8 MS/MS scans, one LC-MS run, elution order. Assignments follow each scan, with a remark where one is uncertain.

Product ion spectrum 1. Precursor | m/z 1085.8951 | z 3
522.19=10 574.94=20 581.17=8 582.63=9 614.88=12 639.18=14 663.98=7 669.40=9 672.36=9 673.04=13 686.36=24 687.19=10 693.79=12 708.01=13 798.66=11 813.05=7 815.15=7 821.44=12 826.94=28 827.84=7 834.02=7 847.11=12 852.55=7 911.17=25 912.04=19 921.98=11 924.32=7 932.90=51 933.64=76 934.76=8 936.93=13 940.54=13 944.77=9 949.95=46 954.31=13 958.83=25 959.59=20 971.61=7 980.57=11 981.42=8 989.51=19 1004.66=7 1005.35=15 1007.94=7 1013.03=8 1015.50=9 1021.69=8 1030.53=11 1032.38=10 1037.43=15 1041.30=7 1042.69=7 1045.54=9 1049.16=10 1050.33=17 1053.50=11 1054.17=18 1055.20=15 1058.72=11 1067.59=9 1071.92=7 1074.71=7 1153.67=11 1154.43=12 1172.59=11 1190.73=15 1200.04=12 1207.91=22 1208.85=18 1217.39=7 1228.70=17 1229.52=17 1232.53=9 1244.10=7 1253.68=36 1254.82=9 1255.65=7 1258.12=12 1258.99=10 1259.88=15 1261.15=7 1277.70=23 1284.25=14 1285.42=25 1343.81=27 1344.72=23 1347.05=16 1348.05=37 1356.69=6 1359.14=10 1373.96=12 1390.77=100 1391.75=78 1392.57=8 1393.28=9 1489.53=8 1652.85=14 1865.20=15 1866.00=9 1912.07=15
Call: [+229.1629]-GNC[+57.0215]FLQQAEIPDPLVDPTTNEPVNK[+229.1629] at M+1
Estimated confidence: secure, 98%
Also possible: n/a
Formula: C137[13C]8H230N34[15N]2O46S; Cleavages seen: 11 of 24
Assigned peaks:
- 614.88: y9^2
- 686.36: y4
- 687.19: y4+i
- 821.44: b5
- 826.94: y13^2
- 932.90: y15^2
- 989.51: y16^2
- 1030.53: y7
- 1054.17: y17^2
- 1153.67: y19^2
- 1228.70: y9
- 1277.70: b9
- 1285.42: b21^2
- 1343.81: y10
- 1344.72: y10+i
- 1348.05: y22^2
- 1390.77: b10
- 1391.75: b10+i
- 1652.85: y13
- 1865.20: y15
- 1912.07: b15

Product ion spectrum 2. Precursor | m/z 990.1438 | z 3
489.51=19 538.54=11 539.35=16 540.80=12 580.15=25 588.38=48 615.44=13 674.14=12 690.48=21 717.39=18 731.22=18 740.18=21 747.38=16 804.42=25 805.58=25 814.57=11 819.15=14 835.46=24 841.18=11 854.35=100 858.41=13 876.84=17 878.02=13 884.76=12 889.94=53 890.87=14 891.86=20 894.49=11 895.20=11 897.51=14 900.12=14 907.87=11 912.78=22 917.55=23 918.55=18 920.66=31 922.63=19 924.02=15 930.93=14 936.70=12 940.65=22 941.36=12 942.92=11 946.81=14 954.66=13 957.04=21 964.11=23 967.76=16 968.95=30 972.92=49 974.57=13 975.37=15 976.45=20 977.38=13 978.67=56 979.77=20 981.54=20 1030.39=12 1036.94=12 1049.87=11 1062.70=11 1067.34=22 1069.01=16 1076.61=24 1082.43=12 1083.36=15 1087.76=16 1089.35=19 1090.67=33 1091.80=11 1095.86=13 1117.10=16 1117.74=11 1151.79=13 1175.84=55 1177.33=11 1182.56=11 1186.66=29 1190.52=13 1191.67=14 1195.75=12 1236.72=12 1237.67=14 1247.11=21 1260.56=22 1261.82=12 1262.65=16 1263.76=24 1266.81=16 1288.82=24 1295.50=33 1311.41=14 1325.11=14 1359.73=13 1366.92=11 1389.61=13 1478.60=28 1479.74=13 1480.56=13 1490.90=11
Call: [+229.1629]-FNAQNN[+0.9840]GVVLAMNQFGDLSHEEFR at M+1
Estimated confidence: favoured, 70%
Also possible: [+229.1629]-FNAQN[+0.9840]NGVVLAMNQFGDLSHEEFR at M+1 [outside chance, 15%]
Assigned peaks for the first candidate:
- 580.15: y4
- 690.48: b4
- 717.39: y5
- 740.18: y12^2
- 804.42: y6 or b5
- 841.18: y14^2
- 897.51: y15^2
- 917.55: y7
- 968.95: b16^2
- 976.45: b7
- 977.38: b7+i
- 1082.43: y19^2 or b18^2
- 1089.35: y9
- 1236.72: y10
- 1478.60: y12
- 1479.74: y12+i

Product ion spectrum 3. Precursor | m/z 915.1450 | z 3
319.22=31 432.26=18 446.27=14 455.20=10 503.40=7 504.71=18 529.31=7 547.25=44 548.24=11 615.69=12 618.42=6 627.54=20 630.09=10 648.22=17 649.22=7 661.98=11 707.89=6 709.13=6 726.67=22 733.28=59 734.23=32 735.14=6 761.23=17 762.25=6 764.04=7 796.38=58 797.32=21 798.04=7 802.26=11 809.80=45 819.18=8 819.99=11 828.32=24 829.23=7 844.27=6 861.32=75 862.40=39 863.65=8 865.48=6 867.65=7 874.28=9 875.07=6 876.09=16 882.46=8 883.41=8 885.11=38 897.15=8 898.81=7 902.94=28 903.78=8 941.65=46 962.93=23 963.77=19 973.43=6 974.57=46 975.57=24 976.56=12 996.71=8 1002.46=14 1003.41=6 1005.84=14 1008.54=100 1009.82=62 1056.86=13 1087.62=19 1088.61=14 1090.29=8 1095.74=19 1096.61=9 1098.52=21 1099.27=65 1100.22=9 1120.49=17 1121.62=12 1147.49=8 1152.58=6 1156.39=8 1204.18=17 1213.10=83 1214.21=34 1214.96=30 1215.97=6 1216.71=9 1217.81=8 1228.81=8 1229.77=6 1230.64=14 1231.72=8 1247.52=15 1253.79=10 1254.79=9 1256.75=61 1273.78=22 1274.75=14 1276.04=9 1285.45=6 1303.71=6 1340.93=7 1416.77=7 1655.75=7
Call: [+229.1629]-TDGPPVLVSGTSEGELLQWDLSGR at M+1
Estimated confidence: secure, 99%
Also possible: n/a
Formula: C117[13C]4H193N30[15N]O41; Cleavages seen: 16 of 23
Assigned peaks:
- 319.22: y3
- 432.26: y4
- 446.27: b2
- 503.40: b3
- 529.31: y5-H2O
- 547.25: y5
- 548.24: y5+i
- 627.54: b11^2
- 661.98: b12-H2O^2
- 733.28: y6
- 734.23: y6+i
- 764.04: b14^2
- 796.38: b6
- 797.32: b6+i
- 828.32: b15^2
- 844.27: y7-NH3
- 861.32: y7
- 862.40: y7+i
- 876.09: b16-H2O^2
- 885.11: b16^2
- 941.65: b17^2
- 974.57: y8
- 975.57: y8+i
- 996.71: b18-H2O^2
- 1005.84: b18^2
- 1008.54: b8
- 1087.62: y9
- 1088.61: y9+i
- 1095.74: b9
- 1096.61: b9+i
- 1098.52: b19^2
- 1120.49: y21^2
- 1152.58: b10
- 1156.39: b20^2
- 1213.10: b21^2
- 1216.71: y10
- 1217.81: y10+i
- 1253.79: b11
- 1254.79: b11+i
- 1273.78: y11
- 1274.75: y11+i
- 1655.75: b15

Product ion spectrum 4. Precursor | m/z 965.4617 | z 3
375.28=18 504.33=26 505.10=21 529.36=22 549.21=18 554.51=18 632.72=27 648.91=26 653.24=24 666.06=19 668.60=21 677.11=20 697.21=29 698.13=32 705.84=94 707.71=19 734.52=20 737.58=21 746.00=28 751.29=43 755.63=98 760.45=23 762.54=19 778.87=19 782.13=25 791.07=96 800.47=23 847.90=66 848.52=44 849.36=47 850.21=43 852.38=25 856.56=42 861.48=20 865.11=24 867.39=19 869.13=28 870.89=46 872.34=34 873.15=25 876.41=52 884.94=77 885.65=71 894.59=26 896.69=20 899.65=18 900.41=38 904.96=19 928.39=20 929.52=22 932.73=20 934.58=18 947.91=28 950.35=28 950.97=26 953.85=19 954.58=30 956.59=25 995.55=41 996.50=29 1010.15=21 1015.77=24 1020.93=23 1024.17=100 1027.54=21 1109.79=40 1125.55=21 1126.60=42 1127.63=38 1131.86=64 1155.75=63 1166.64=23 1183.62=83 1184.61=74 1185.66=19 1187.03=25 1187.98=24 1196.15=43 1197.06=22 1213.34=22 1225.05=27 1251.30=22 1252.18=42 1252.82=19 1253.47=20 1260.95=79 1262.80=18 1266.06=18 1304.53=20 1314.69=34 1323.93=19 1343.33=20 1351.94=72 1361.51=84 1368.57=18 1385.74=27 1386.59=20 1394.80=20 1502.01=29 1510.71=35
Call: [+229.1629]-W[+3.9949]EVNNFTTGAGVAMGMFNTEESIR
Estimated confidence: probable, 85%
Also possible: n/a
Formula: C122[13C]4H193N32[15N]O41S2; Precursor mass error: +1.9 ppm; Cleavages seen: 11 of 23
Assigned peaks:
- 375.28: y3
- 504.33: y4
- 734.52: y6
- 755.63: b12^2
- 762.54: b4 or y14-H2O^2
- 782.13: b13-H2O^2
- 791.07: b13^2
- 848.52: y7
- 856.56: b14^2
- 876.41: b5
- 884.94: b15^2
- 995.55: y8
- 996.50: y8+i
- 1010.15: y19^2
- 1024.17: b17^2
- 1126.60: y9
- 1131.86: b19^2
- 1183.62: y10
- 1184.61: y10+i
- 1196.15: b20^2
- 1260.95: b21^2
- 1314.69: y11
- 1351.94: b23-H2O^2
- 1385.74: y12
- 1386.59: y12+i

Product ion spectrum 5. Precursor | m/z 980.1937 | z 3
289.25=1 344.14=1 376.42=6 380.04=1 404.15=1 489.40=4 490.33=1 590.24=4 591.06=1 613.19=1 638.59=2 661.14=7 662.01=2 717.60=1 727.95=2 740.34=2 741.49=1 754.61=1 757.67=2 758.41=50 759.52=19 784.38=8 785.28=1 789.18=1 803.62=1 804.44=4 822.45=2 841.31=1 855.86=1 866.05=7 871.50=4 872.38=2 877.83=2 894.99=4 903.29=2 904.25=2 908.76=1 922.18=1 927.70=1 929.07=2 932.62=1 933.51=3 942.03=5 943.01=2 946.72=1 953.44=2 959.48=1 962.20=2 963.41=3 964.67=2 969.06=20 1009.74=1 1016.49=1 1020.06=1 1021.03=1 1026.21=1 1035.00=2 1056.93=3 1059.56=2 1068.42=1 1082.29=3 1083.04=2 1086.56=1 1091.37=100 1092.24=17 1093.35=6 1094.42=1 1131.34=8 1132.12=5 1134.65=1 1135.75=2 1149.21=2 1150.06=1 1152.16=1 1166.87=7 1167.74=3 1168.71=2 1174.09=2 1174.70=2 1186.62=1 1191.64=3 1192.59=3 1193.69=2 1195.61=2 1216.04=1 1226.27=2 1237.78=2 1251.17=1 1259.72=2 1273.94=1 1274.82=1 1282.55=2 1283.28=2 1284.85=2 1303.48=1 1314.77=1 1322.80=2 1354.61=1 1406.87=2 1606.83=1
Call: [+229.1629]-FLLNSPW[+3.9949]TTIEAM[+15.9949]EANLPGDLK[+229.1629]
Estimated confidence: favoured, 70%
Also possible: n/a
Assigned peaks:
- 376.42: y1
- 489.40: y2
- 758.41: y5
- 759.52: y5+i
- 804.44: b5
- 871.50: y6
- 872.38: y6+i
- 942.03: b14^2
- 1091.37: b17^2 or b7
- 1192.59: b8
- 1193.69: b8+i

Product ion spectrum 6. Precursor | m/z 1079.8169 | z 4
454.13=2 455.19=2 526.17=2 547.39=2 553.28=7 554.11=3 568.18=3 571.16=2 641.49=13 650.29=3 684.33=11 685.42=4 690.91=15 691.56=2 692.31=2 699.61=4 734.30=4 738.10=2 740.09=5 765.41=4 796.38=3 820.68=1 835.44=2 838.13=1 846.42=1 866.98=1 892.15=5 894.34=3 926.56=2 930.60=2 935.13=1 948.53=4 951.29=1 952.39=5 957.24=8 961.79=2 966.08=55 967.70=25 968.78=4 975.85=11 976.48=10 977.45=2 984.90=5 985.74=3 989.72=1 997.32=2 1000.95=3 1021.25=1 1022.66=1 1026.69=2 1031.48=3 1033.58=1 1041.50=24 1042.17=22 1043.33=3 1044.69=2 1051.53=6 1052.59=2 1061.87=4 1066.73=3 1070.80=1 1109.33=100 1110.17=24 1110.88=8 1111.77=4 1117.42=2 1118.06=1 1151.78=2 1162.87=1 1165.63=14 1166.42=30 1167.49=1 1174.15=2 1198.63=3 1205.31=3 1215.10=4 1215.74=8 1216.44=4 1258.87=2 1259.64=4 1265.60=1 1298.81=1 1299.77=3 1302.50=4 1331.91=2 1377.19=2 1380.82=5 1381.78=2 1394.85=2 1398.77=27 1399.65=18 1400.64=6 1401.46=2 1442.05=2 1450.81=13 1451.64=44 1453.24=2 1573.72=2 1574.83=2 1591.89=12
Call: [+229.1629]-EYTDVDVFTVPAESSVLPPGVTLNTEHQDLITPVM[+15.9949]VR at M+2
Estimated confidence: outside chance, 25%
Also possible: [+229.1629]-EYTDVDVFTVPAESSVLPPGVTLN[+0.9840]TEHQDLITPVM[+15.9949]VR at M+1 [outside chance, 20%]; [+229.1629]-EYTDVDVFTVPAESSVLPPGVTLNTEHQ[+0.9840]DLITPVM[+15.9949]VR at M+1 [outside chance, 10%]
Either deamidation, or the instrument picked a heavier isotope.
Assigned peaks for the first candidate:
- 952.39: b6
- 1041.50: y9-H2O or b17^2
- 1051.53: b7
- 1052.59: b7+i
- 1198.63: b8
- 1299.77: b9
- 1398.77: b10
- 1399.65: b10+i

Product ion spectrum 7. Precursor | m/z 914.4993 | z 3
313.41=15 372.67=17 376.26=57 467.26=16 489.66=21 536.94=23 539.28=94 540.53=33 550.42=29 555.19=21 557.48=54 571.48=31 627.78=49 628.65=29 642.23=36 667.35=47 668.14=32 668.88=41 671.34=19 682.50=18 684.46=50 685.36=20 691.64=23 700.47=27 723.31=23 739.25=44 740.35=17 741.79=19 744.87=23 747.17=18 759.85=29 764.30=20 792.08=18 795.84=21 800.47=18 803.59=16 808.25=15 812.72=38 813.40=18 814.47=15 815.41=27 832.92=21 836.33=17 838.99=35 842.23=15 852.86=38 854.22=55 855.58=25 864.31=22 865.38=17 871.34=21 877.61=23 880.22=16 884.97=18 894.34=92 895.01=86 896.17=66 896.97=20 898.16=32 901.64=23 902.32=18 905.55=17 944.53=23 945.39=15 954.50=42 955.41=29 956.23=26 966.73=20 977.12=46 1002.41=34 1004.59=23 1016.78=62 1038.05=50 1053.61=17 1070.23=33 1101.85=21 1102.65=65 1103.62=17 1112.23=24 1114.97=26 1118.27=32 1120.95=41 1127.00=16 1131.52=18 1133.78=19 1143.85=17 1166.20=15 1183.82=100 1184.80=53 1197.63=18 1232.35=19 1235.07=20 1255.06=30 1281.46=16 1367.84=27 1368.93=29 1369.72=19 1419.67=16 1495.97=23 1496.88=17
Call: [+229.1629]-VPEPVLNYLIQQYTDAQ[+0.9840]YK[+229.1629]
Estimated confidence: uncertain, 60%
Also possible: [+229.1629]-VPEPVLNYLIQ[+0.9840]QYTDAQYK[+229.1629] [outside chance, 15%]; [+229.1629]-VPEPVLNYLIQQ[+0.9840]YTDAQYK[+229.1629] [outside chance, 10%]
Assigned peaks for the first candidate:
- 376.26: y1
- 539.28: y2
- 555.19: b3
- 627.78: b9^2
- 684.46: b10^2
- 739.25: y4
- 740.35: y4+i
- 803.59: b12-H2O^2
- 812.72: b12^2
- 836.33: y5-H2O or a6
- 854.22: y5
- 864.31: b6
- 894.34: b13^2
- 944.53: b14^2
- 1002.41: b15^2
- 1038.05: b16^2
- 1118.27: y7
- 1183.82: b18^2
- 1367.84: b10
- 1368.93: b10+i
- 1495.97: b11
- 1496.88: b11+i

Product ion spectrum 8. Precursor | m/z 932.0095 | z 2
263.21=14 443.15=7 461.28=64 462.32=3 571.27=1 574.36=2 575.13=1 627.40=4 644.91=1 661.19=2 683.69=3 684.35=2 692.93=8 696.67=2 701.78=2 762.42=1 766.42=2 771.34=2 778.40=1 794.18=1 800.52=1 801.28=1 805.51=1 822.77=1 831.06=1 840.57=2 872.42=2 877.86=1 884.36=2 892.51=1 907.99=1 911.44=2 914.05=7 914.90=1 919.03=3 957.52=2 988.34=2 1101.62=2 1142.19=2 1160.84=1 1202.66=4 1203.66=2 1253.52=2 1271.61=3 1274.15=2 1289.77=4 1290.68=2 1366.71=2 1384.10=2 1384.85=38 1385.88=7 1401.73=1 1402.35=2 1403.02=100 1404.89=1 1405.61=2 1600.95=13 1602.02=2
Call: [+229.1629]-IVELSWGSTSIPTPF
Estimated confidence: secure, 99%
Also possible: n/a
Formula: C85[13C]4H136N17[15N]O25; Precursor mass error: +0.9 ppm; Cleavages seen: 6 of 14; Peptide ends: one end was not made by the enzyme
Assigned peaks:
- 263.21: y2
- 443.15: y4-H2O
- 461.28: y4
- 462.32: y4+i
- 574.36: y5
- 957.52: b6
- 1101.62: b8
- 1202.66: b9
- 1203.66: b9+i
- 1271.61: b10-H2O
- 1289.77: b10
- 1290.68: b10+i
- 1384.85: b11-H2O
- 1385.88: b11-H2O+i
- 1403.02: b11
- 1600.95: b13
- 1602.02: b13+i

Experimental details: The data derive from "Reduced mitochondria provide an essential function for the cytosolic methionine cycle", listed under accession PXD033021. The biological source of the sample is Paratrimastix pyriformis. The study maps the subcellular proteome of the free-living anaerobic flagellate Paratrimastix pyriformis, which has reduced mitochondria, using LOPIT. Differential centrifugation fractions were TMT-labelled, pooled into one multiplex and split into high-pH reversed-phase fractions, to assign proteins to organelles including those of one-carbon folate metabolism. Conditions of this sample: material: cells; tmt channels: differential centrifugation subcellular fractions (LOPIT). Protein cleavage by trypsin. Fragment spectra were generated by CID and measured on Orbitrap Fusion. Fragments were measured at unit resolution, so match them within 0.5 m/z.